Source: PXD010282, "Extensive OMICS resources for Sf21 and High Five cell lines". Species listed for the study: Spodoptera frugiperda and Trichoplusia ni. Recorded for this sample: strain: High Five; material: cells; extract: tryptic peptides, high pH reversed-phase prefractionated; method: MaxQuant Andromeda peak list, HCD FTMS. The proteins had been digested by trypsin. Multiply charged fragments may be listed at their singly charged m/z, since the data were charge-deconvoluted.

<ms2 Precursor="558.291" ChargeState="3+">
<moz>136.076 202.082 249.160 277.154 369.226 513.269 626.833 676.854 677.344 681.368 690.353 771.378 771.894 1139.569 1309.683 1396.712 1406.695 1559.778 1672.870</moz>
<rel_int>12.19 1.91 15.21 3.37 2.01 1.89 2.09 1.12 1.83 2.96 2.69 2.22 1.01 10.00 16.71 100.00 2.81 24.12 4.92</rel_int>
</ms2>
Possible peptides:
#1 LYSGLNMGRPNTPPR (0.99)
PTMs: none; Chemical formula: C72H117N23O21S; Theoretical neutral mass: 1671.8515 Da; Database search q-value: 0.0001; Precursor neutral mass: 1671.851 Da
Matched peaks: 369.226 y3, 681.368 y6, 513.269 y9²⁺, 1139.569 y10, 626.833 y11²⁺, 1309.683 y12, 1396.712 y13, 1559.778 y14, 277.154 b2, 690.353 y13-NH3²⁺, 771.378 y14-H2O²⁺, 249.160 a2, 1672.870 parent, 136.076 immonium Y